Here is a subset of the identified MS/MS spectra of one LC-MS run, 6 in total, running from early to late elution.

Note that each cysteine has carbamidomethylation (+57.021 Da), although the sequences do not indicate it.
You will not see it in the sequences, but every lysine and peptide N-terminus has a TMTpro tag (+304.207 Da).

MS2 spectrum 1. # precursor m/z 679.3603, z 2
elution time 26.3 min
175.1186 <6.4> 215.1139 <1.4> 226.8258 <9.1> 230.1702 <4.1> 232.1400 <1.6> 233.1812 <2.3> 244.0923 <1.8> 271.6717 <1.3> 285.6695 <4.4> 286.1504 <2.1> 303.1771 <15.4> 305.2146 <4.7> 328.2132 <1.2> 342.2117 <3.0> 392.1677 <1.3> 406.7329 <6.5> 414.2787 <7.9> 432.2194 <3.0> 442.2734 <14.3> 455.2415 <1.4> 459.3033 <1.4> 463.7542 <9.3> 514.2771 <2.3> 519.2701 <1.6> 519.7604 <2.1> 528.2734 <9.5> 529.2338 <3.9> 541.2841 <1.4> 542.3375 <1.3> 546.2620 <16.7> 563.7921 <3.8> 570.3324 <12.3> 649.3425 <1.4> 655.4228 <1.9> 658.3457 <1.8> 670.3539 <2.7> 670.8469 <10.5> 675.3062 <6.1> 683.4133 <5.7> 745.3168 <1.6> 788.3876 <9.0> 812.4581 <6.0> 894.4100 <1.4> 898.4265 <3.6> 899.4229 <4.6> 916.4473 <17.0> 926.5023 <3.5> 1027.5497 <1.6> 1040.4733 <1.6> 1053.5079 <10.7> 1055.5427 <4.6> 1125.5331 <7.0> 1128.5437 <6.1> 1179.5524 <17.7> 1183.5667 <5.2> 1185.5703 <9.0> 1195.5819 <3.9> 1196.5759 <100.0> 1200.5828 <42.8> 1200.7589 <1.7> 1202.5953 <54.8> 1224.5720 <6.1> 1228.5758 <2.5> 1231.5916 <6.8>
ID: HQLENEAGR
Reliability: 0.99
Monoisotopic mass: 1356.7071 Da
Bonds covered: 8 of 8
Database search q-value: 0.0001
Assignments:
175.1186 <6.4>(y1) 215.1139 <1.4>(y2-NH3) 226.8258 <9.1>(?) 230.1702 <4.1>(?) 232.1400 <1.6>(y2) 233.1812 <2.3>(?) 244.0923 <1.8>(?) 271.6717 <1.3>(?) 285.6695 <4.4>(?) 286.1504 <2.1>(y3-NH3) 303.1771 <15.4>(y3) 305.2146 <4.7>(cleaved tag) 328.2132 <1.2>(?) 342.2117 <3.0>(?) 392.1677 <1.3>(?) 406.7329 <6.5>(b4^2) 414.2787 <7.9>(a1) 432.2194 <3.0>(y4) 442.2734 <14.3>(b1) 455.2415 <1.4>(b5-NH3^2) 459.3033 <1.4>(?) 463.7542 <9.3>(b5^2) 514.2771 <2.3>(?) 519.2701 <1.6>(b6-H2O^2) 519.7604 <2.1>(b6-NH3^2) 528.2734 <9.5>(b6^2) 529.2338 <3.9>(y5-NH3) 541.2841 <1.4>(?) 542.3375 <1.3>(a2) 546.2620 <16.7>(y5) 563.7921 <3.8>(b7^2) 570.3324 <12.3>(b2) 649.3425 <1.4>(?) 655.4228 <1.9>(a3) 658.3457 <1.8>(?) 670.3539 <2.7>(prec-H2O^2) 670.8469 <10.5>(prec-NH3^2) 675.3062 <6.1>(y6) 683.4133 <5.7>(b3) 745.3168 <1.6>(?) 788.3876 <9.0>(y7) 812.4581 <6.0>(b4) 894.4100 <1.4>(?) 898.4265 <3.6>(?) 899.4229 <4.6>(y8-NH3) 916.4473 <17.0>(y8) 926.5023 <3.5>(b5) 1027.5497 <1.6>(a6) 1040.4733 <1.6>(?) 1053.5079 <10.7>(?) 1055.5427 <4.6>(b6) 1125.5331 <7.0>(?) 1128.5437 <6.1>(?) 1179.5524 <17.7>(?) 1183.5667 <5.2>(?) 1185.5703 <9.0>(?) 1195.5819 <3.9>(?) 1196.5759 <100.0>(?) 1200.5828 <42.8>(?) 1200.7589 <1.7>(?) 1202.5953 <54.8>(?) 1224.5720 <6.1>(?) 1228.5758 <2.5>(?) 1231.5916 <6.8>(?)

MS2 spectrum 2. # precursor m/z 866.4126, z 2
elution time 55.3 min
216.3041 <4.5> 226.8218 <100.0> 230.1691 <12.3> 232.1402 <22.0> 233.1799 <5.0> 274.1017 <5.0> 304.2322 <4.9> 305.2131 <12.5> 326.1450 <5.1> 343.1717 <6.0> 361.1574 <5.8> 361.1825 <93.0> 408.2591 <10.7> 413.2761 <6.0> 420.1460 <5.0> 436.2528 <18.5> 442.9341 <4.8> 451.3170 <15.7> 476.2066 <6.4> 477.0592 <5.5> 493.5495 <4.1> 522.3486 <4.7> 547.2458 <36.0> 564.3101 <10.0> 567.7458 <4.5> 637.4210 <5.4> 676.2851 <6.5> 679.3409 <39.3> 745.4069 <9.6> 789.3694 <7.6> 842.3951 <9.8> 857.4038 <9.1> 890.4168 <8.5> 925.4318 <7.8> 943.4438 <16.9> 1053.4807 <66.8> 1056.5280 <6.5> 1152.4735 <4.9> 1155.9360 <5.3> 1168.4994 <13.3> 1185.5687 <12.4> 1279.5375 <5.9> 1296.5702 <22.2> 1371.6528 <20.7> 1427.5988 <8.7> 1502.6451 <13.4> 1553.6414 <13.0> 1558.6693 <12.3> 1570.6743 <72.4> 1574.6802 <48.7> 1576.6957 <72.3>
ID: MQDYTLEADEGR
Reliability: 0.98
Monoisotopic mass: 1730.8106 Da
Bonds covered: 10 of 11
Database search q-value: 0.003
Assignments:
216.3041 <4.5>(?) 226.8218 <100.0>(?) 230.1691 <12.3>(?) 232.1402 <22.0>(y2) 233.1799 <5.0>(?) 274.1017 <5.0>(?) 304.2322 <4.9>(?) 305.2131 <12.5>(cleaved tag) 326.1450 <5.1>(?) 343.1717 <6.0>(y3-H2O) 361.1574 <5.8>(?) 361.1825 <93.0>(y3) 408.2591 <10.7>(a1) 413.2761 <6.0>(?) 420.1460 <5.0>(?) 436.2528 <18.5>(b1) 442.9341 <4.8>(?) 451.3170 <15.7>(?) 476.2066 <6.4>(y4) 477.0592 <5.5>(?) 493.5495 <4.1>(?) 522.3486 <4.7>(?) 547.2458 <36.0>(y5) 564.3101 <10.0>(b2) 567.7458 <4.5>(?) 637.4210 <5.4>(?) 676.2851 <6.5>(y6) 679.3409 <39.3>(b3) 745.4069 <9.6>(?) 789.3694 <7.6>(y7) 842.3951 <9.8>(b4) 857.4038 <9.1>(prec-H2O^2) 890.4168 <8.5>(y8) 925.4318 <7.8>(b5-H2O) 943.4438 <16.9>(b5) 1053.4807 <66.8>(y9) 1056.5280 <6.5>(b6) 1152.4735 <4.9>(?) 1155.9360 <5.3>(?) 1168.4994 <13.3>(y10) 1185.5687 <12.4>(b7) 1279.5375 <5.9>(y11-NH3) 1296.5702 <22.2>(y11) 1371.6528 <20.7>(b9) 1427.5988 <8.7>(?) 1502.6451 <13.4>(?) 1553.6414 <13.0>(?) 1558.6693 <12.3>(?) 1570.6743 <72.4>(?) 1574.6802 <48.7>(?) 1576.6957 <72.3>(?)

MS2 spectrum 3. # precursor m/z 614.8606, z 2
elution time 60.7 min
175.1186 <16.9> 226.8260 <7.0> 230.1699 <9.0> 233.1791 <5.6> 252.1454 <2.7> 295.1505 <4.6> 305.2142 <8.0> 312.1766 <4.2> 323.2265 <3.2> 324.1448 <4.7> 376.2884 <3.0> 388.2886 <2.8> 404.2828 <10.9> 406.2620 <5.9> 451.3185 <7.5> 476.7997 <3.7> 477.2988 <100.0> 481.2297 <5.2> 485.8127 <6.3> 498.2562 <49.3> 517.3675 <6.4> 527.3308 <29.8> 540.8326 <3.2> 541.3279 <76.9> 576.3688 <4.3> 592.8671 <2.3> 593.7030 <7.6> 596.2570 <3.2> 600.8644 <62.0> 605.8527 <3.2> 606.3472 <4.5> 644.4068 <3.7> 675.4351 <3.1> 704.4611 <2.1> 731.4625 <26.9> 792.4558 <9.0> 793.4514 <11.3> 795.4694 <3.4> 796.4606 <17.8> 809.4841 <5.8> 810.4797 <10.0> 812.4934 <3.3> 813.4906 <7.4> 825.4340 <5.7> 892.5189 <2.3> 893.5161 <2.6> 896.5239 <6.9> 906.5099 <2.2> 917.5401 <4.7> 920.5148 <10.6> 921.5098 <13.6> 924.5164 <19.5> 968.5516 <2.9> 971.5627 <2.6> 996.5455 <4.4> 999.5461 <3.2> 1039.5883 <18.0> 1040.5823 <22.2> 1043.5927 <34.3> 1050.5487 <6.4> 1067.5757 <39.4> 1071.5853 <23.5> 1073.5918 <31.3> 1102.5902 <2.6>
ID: VLVDWHR
Reliability: 0.95
Monoisotopic mass: 1227.7049 Da
Bonds covered: 5 of 6
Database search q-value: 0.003
Assignments:
175.1186 <16.9>(y1) 226.8260 <7.0>(?) 230.1699 <9.0>(?) 233.1791 <5.6>(?) 252.1454 <2.7>(?) 295.1505 <4.6>(y2-NH3) 305.2142 <8.0>(cleaved tag) 312.1766 <4.2>(y2) 323.2265 <3.2>(?) 324.1448 <4.7>(?) 376.2884 <3.0>(a1) 388.2886 <2.8>(?) 404.2828 <10.9>(b1) 406.2620 <5.9>(?) 451.3185 <7.5>(?) 476.7997 <3.7>(?) 477.2988 <100.0>(?) 481.2297 <5.2>(y3-NH3) 485.8127 <6.3>(?) 498.2562 <49.3>(y3) 517.3675 <6.4>(b2) 527.3308 <29.8>(?) 540.8326 <3.2>(?) 541.3279 <76.9>(?) 576.3688 <4.3>(?) 592.8671 <2.3>(?) 593.7030 <7.6>(?) 596.2570 <3.2>(y4-NH3) 600.8644 <62.0>(?) 605.8527 <3.2>(prec-H2O^2) 606.3472 <4.5>(prec-NH3^2) 644.4068 <3.7>(?) 675.4351 <3.1>(?) 704.4611 <2.1>(?) 731.4625 <26.9>(b4) 792.4558 <9.0>(?) 793.4514 <11.3>(?) 795.4694 <3.4>(?) 796.4606 <17.8>(?) 809.4841 <5.8>(?) 810.4797 <10.0>(?) 812.4934 <3.3>(?) 813.4906 <7.4>(?) 825.4340 <5.7>(y6) 892.5189 <2.3>(?) 893.5161 <2.6>(?) 896.5239 <6.9>(?) 906.5099 <2.2>(?) 917.5401 <4.7>(b5) 920.5148 <10.6>(?) 921.5098 <13.6>(?) 924.5164 <19.5>(?) 968.5516 <2.9>(?) 971.5627 <2.6>(?) 996.5455 <4.4>(?) 999.5461 <3.2>(?) 1039.5883 <18.0>(?) 1040.5823 <22.2>(?) 1043.5927 <34.3>(?) 1050.5487 <6.4>(?) 1067.5757 <39.4>(?) 1071.5853 <23.5>(?) 1073.5918 <31.3>(?) 1102.5902 <2.6>(?)

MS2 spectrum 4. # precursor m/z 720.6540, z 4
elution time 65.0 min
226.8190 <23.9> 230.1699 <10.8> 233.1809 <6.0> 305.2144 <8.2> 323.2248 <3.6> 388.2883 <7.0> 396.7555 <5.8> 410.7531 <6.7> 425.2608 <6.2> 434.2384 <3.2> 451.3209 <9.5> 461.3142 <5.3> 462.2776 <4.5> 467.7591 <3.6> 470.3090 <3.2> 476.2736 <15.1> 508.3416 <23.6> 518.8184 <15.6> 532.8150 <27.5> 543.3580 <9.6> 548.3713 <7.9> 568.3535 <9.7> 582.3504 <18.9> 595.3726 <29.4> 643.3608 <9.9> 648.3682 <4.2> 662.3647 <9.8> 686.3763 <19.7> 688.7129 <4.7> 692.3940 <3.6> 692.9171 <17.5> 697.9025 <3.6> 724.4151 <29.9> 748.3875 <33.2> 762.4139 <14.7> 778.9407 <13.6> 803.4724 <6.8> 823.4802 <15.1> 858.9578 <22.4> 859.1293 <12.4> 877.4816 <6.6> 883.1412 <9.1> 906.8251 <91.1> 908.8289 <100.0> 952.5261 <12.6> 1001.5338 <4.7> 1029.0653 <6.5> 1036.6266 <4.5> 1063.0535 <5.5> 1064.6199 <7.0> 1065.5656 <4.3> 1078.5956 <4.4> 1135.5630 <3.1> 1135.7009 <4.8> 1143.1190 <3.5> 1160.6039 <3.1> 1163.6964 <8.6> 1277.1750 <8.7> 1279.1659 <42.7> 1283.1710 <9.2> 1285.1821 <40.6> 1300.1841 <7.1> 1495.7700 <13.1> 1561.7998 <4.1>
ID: RVPYMLVCGDKEVESGK
Reliability: 0.99
Monoisotopic mass: 2878.5867 Da
Bonds covered: 14 of 16
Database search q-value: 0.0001
Assignments:
226.8190 <23.9>(?) 230.1699 <10.8>(?) 233.1809 <6.0>(?) 305.2144 <8.2>(cleaved tag) 323.2248 <3.6>(?) 388.2883 <7.0>(?) 396.7555 <5.8>(?) 410.7531 <6.7>(b4^2) 425.2608 <6.2>(?) 434.2384 <3.2>(?) 451.3209 <9.5>(y1) 461.3142 <5.3>(b1) 462.2776 <4.5>(y7^3) 467.7591 <3.6>(b5-NH3^2) 470.3090 <3.2>(?) 476.2736 <15.1>(b5^2) 508.3416 <23.6>(y2) 518.8184 <15.6>(?) 532.8150 <27.5>(b6^2) 543.3580 <9.6>(b2-NH3) 548.3713 <7.9>(?) 568.3535 <9.7>(?) 582.3504 <18.9>(b7^2) 595.3726 <29.4>(y3) 643.3608 <9.9>(b11^3) 648.3682 <4.2>(?) 662.3647 <9.8>(b8^2) 686.3763 <19.7>(b12^3) 688.7129 <4.7>(?) 692.3940 <3.6>(?) 692.9171 <17.5>(y7^2) 697.9025 <3.6>(?) 724.4151 <29.9>(y4) 748.3875 <33.2>(b10^2) 762.4139 <14.7>(b14^3) 778.9407 <13.6>(y9^2) 803.4724 <6.8>(b4-NH3) 823.4802 <15.1>(y5) 858.9578 <22.4>(y10^2) 859.1293 <12.4>(?) 877.4816 <6.6>(?) 883.1412 <9.1>(?) 906.8251 <91.1>(?) 908.8289 <100.0>(?) 952.5261 <12.6>(y6) 1001.5338 <4.7>(?) 1029.0653 <6.5>(b12^2) 1036.6266 <4.5>(a6) 1063.0535 <5.5>(?) 1064.6199 <7.0>(b6) 1065.5656 <4.3>(?) 1078.5956 <4.4>(b13^2) 1135.5630 <3.1>(?) 1135.7009 <4.8>(a7) 1143.1190 <3.5>(b14^2) 1160.6039 <3.1>(y15^2) 1163.6964 <8.6>(b7) 1277.1750 <8.7>(?) 1279.1659 <42.7>(?) 1283.1710 <9.2>(?) 1285.1821 <40.6>(?) 1300.1841 <7.1>(?) 1495.7700 <13.1>(b10) 1561.7998 <4.1>(?)

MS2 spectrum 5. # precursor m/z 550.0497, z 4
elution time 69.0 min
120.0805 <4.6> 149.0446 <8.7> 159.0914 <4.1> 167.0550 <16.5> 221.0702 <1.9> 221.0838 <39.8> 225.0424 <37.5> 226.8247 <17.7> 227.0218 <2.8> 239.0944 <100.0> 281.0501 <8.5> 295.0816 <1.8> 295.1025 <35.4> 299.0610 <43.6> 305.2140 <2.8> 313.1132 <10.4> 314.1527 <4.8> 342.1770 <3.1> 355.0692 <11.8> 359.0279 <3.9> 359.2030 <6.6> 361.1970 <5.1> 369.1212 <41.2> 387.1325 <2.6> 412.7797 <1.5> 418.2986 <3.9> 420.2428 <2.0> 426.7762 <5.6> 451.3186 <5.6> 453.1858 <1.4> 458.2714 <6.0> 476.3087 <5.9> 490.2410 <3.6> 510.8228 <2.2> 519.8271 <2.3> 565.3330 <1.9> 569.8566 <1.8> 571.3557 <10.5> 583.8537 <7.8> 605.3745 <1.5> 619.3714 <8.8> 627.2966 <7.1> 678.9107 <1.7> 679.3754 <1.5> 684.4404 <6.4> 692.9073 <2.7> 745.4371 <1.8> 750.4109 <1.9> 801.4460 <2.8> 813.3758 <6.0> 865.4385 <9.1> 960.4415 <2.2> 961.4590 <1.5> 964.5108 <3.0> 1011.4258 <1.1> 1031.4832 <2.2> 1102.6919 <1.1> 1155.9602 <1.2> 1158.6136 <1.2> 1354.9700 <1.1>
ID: DKVSQAFWHEWR
Reliability: 0.90
Monoisotopic mass: 2196.1726 Da
Bonds covered: 10 of 11
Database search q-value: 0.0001
Assignments:
120.0805 <4.6>(Imm-F) 149.0446 <8.7>(?) 159.0914 <4.1>(Imm-W) 167.0550 <16.5>(?) 221.0702 <1.9>(?) 221.0838 <39.8>(?) 225.0424 <37.5>(?) 226.8247 <17.7>(?) 227.0218 <2.8>(?) 239.0944 <100.0>(?) 281.0501 <8.5>(?) 295.0816 <1.8>(?) 295.1025 <35.4>(?) 299.0610 <43.6>(?) 305.2140 <2.8>(cleaved tag) 313.1132 <10.4>(?) 314.1527 <4.8>(y4^2) 342.1770 <3.1>(?) 355.0692 <11.8>(?) 359.0279 <3.9>(?) 359.2030 <6.6>(?) 361.1970 <5.1>(y2) 369.1212 <41.2>(?) 387.1325 <2.6>(?) 412.7797 <1.5>(?) 418.2986 <3.9>(?) 420.2428 <2.0>(b1) 426.7762 <5.6>(b2^2) 451.3186 <5.6>(?) 453.1858 <1.4>(?) 458.2714 <6.0>(?) 476.3087 <5.9>(b3^2) 490.2410 <3.6>(y3) 510.8228 <2.2>(b4-H2O^2) 519.8271 <2.3>(b4^2) 565.3330 <1.9>(?) 569.8566 <1.8>(?) 571.3557 <10.5>(?) 583.8537 <7.8>(b5^2) 605.3745 <1.5>(?) 619.3714 <8.8>(b6^2) 627.2966 <7.1>(y4) 678.9107 <1.7>(?) 679.3754 <1.5>(?) 684.4404 <6.4>(?) 692.9073 <2.7>(b7^2) 745.4371 <1.8>(?) 750.4109 <1.9>(?) 801.4460 <2.8>(?) 813.3758 <6.0>(y5) 865.4385 <9.1>(?) 960.4415 <2.2>(y6) 961.4590 <1.5>(?) 964.5108 <3.0>(?) 1011.4258 <1.1>(?) 1031.4832 <2.2>(y7) 1102.6919 <1.1>(?) 1155.9602 <1.2>(?) 1158.6136 <1.2>(?) 1354.9700 <1.1>(?)

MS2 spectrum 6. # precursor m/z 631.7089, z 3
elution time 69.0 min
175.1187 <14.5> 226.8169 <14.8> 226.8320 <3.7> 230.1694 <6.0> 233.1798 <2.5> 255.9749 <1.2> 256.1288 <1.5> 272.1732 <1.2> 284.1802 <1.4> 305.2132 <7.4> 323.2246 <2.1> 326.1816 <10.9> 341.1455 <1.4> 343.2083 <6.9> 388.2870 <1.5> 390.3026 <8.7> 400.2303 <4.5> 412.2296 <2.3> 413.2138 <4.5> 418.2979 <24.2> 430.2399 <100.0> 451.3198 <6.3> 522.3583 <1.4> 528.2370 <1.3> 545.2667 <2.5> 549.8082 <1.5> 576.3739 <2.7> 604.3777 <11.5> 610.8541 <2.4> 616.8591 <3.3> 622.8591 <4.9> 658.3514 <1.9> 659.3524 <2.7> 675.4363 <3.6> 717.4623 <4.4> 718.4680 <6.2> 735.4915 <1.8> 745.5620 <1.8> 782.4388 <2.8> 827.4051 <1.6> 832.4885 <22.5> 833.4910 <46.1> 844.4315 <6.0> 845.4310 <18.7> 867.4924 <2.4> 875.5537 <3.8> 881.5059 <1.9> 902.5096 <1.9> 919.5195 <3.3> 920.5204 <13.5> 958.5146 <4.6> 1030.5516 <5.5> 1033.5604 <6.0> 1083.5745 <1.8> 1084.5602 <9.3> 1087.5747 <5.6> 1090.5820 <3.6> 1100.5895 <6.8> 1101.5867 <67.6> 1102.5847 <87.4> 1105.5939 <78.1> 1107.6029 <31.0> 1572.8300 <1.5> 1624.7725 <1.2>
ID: VLTPKAEDSAPR via the M+1 peak
Reliability: 0.85
Monoisotopic mass: 1891.1024 Da
Bonds covered: 5 of 11
Assignments:
175.1187 <14.5>(y1) 226.8169 <14.8>(?) 226.8320 <3.7>(?) 230.1694 <6.0>(?) 233.1798 <2.5>(?) 255.9749 <1.2>(?) 256.1288 <1.5>(internal SAP) 272.1732 <1.2>(y2) 284.1802 <1.4>(?) 305.2132 <7.4>(cleaved tag) 323.2246 <2.1>(?) 326.1816 <10.9>(y3-NH3) 341.1455 <1.4>(?) 343.2083 <6.9>(y3) 388.2870 <1.5>(?) 390.3026 <8.7>(?) 400.2303 <4.5>(?) 412.2296 <2.3>(y4-H2O) 413.2138 <4.5>(y4-NH3) 418.2979 <24.2>(?) 430.2399 <100.0>(y4) 451.3198 <6.3>(?) 522.3583 <1.4>(?) 528.2370 <1.3>(y5-NH3) 545.2667 <2.5>(y5) 549.8082 <1.5>(?) 576.3739 <2.7>(?) 604.3777 <11.5>(?) 610.8541 <2.4>(?) 616.8591 <3.3>(?) 622.8591 <4.9>(?) 658.3514 <1.9>(?) 659.3524 <2.7>(?) 675.4363 <3.6>(?) 717.4623 <4.4>(?) 718.4680 <6.2>(?) 735.4915 <1.8>(?) 745.5620 <1.8>(?) 782.4388 <2.8>(?) 827.4051 <1.6>(?) 832.4885 <22.5>(?) 833.4910 <46.1>(?) 844.4315 <6.0>(?) 845.4310 <18.7>(?) 867.4924 <2.4>(?) 875.5537 <3.8>(?) 881.5059 <1.9>(?) 902.5096 <1.9>(?) 919.5195 <3.3>(?) 920.5204 <13.5>(?) 958.5146 <4.6>(?) 1030.5516 <5.5>(?) 1033.5604 <6.0>(?) 1083.5745 <1.8>(?) 1084.5602 <9.3>(?) 1087.5747 <5.6>(?) 1090.5820 <3.6>(?) 1100.5895 <6.8>(?) 1101.5867 <67.6>(?) 1102.5847 <87.4>(?) 1105.5939 <78.1>(?) 1107.6029 <31.0>(?) 1572.8300 <1.5>(?) 1624.7725 <1.2>(?)
Probably mixed in: LWIDSPAR, 2+, precursor 631.36. Ions: b2 604.3777, y6 658.3514, b3 717.4623, b4 832.4885, y7 844.4315, b5 919.5195

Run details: Proteins were proteolysed with trypsin. Spectra from Orbitrap Fusion Lumos.